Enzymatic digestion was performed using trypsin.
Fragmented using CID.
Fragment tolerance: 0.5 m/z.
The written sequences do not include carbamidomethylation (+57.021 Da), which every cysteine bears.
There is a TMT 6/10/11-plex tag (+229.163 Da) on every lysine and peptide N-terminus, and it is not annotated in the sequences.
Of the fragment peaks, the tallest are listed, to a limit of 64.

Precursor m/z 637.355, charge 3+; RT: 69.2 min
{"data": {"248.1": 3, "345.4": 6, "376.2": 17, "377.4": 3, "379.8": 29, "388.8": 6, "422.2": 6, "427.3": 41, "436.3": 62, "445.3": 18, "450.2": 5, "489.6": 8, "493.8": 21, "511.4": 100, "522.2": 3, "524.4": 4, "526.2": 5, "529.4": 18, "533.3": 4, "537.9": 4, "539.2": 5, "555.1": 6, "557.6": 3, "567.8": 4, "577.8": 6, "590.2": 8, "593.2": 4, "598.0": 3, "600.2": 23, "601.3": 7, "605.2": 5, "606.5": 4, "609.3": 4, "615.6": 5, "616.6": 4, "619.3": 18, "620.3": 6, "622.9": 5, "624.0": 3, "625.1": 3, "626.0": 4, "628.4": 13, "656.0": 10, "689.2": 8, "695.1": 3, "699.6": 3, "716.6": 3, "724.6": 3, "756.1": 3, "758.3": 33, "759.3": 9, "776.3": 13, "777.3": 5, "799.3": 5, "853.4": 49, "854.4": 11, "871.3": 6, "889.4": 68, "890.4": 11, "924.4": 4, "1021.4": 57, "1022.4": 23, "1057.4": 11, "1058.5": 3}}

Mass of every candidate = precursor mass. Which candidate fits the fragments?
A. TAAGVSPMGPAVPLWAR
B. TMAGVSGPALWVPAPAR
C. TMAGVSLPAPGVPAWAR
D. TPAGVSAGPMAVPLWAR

Candidate C: TMAGVSLPAPGVPAWAR. How many b and y ions match? 2 for A, 8 for B, 16 for C and 1 for D.

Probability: 0.99
Fragment matches:
m/z 427.3: y8++
m/z 445.3: b7++
m/z 493.8: b8++
m/z 511.4: y10++
m/z 529.4: b9++
m/z 533.3: b3+
m/z 567.8: y11++
m/z 577.8: b10++
m/z 590.2: b4+
m/z 600.2: y5+
m/z 601.3: y5+ 13C
m/z 656.0: b12++
m/z 689.2: b5+ or y14++
m/z 758.3: b6-H2O+
m/z 759.3: b6-H2O+ 13C
m/z 776.3: b6+
m/z 777.3: b6+ 13C
m/z 853.4: y8+
m/z 854.4: y8+ 13C
m/z 889.4: b7+
m/z 890.4: b7+ 13C
m/z 924.4: y9+
m/z 1021.4: y10+
m/z 1022.4: y10+ 13C
m/z 1057.4: b9+
m/z 1058.5: b9+ 13C